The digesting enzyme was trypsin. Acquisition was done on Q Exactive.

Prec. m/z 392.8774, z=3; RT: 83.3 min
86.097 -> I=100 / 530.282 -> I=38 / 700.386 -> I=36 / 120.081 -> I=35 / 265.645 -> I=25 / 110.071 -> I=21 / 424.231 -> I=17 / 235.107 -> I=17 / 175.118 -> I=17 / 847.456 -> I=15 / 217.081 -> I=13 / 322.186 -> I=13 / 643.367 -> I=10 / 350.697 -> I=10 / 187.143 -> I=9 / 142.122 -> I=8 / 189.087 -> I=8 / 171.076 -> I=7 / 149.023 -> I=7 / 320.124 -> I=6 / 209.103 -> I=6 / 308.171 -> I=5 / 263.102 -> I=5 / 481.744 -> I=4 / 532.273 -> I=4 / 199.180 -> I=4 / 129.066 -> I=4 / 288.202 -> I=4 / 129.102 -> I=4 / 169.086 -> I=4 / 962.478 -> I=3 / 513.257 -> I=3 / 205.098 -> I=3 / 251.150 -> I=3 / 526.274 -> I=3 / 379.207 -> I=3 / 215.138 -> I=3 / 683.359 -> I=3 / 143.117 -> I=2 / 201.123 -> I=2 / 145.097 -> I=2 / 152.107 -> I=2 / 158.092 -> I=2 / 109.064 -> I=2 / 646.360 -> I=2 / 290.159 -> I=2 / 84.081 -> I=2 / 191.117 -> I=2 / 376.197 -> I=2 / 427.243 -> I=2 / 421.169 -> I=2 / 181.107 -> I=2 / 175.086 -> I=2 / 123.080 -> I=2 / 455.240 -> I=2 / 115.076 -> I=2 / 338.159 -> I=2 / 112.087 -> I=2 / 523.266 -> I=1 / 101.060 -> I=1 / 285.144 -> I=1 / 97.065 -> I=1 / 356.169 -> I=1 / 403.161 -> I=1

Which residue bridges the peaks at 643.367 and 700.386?
The spacing of 57.019 matches glycine (G), whose residue mass is 57.021.

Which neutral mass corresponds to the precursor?
1175.610 Da, the result of (m/z minus 1.00728) times 3.

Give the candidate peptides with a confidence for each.
ITDFGLHAFR 99%

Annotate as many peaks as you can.
- imm L/I, 86.097
- imm H, 110.071
- imm R-NH3, 112.087
- imm F, 120.081
- y1-NH3, 158.092
- y1, 175.118
- int(HA-CO), 181.107
- a2, 187.143
- int(TD-CO), 189.087
- int(FG), 205.098
- int(HA), 209.103
- b2, 215.138
- int(TD), 217.081
- int(DF-CO), 235.107
- int(LH), 251.150
- int(DF), 263.102
- y4^2, 265.645
- int(GLH), 308.171
- int(DFG), 320.124
- y2, 322.186
- y6^2, 350.697
- int(HAF), 356.169
- y3-NH3, 376.197
- int(GLHA), 379.207
- int(TDFG), 421.169
- y7^2, 424.231
- int(FGLH), 455.240
- y8^2, 481.744
- y4-NH3, 513.257
- y9-H2O^2, 523.266
- y4, 530.282
- y9^2, 532.273
- y5, 643.367
- y6-NH3, 683.359
- y6, 700.386
- y7, 847.456
- y8, 962.478

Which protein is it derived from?
Guanylate cyclase (MEDL_48996, A0A8S3TZ56), residues 671 to 680.

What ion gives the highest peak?
It is imm L/I at m/z 86.097: the immonium ion of leucine or isoleucine.